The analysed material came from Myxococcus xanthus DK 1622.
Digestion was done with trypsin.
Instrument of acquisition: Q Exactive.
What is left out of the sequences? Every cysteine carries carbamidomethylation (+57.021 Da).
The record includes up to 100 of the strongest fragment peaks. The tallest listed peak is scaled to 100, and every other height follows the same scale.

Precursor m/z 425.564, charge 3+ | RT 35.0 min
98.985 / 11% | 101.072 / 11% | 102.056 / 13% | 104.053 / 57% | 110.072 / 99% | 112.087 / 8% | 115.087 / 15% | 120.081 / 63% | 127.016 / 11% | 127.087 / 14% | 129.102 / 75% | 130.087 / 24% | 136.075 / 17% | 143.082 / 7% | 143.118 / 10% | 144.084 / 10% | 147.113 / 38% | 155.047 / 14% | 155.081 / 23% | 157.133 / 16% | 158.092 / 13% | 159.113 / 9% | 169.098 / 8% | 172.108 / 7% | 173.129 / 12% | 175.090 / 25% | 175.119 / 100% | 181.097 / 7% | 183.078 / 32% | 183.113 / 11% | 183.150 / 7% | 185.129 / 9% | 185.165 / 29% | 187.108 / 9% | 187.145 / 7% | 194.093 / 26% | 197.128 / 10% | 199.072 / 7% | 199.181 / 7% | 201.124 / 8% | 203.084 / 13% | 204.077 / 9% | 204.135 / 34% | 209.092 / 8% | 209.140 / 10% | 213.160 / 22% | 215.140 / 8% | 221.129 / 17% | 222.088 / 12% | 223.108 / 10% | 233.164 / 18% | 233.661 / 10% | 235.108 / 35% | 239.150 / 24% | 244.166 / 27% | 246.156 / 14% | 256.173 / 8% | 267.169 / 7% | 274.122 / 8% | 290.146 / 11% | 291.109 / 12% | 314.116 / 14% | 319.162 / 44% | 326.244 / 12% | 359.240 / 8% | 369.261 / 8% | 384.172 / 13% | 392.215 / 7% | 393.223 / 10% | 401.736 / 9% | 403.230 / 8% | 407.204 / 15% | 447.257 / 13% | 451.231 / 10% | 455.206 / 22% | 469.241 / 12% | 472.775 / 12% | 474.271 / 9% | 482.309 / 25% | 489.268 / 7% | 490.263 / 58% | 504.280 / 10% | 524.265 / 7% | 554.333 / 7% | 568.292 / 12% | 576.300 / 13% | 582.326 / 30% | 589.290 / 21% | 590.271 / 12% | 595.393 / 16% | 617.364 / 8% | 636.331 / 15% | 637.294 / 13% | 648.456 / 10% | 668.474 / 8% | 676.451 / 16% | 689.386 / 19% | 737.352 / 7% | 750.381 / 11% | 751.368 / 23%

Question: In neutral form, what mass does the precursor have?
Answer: The m/z less the proton mass (1.00728), all multiplied by 3, is 1273.670 Da.

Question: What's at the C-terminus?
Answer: Lysine (K).

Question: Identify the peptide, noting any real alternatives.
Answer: QAMAALLEKDGK
Confidence: very high, 99%
Competing matches: none

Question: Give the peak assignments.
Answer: a1 = 101.072 | imm(E) = 102.056 | imm(M) = 104.053 | y1-H2O = 129.102 | y1-NH3 = 130.087 | y1 = 147.113 | a2 = 172.108 | b2-NH3 = 183.078 | y2-NH3 = 187.108 | y2 = 204.135 | int AMA = 274.122 | b3-NH3 = 314.116 | y3 = 319.162 | b4-H2O = 384.172 | y7-NH3²⁺ = 393.223 | y7²⁺ = 401.736 | y4 = 447.257 | b5-H2O = 455.206 | y9²⁺ = 472.775 | b6-H2O = 568.292 | y5 = 576.300 | y6 = 689.386

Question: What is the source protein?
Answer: Leucine--tRNA ligase (leuS, Q1D366), residues 402 to 413.

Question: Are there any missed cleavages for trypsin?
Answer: 1 altogether: after K9.

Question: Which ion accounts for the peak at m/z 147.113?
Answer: The peak at m/z 147.113 is the ion y1, which here means the last residue (K), charge 1+.

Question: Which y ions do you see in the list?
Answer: y1, y2, y3, y4, y5, y6, y7 and y9.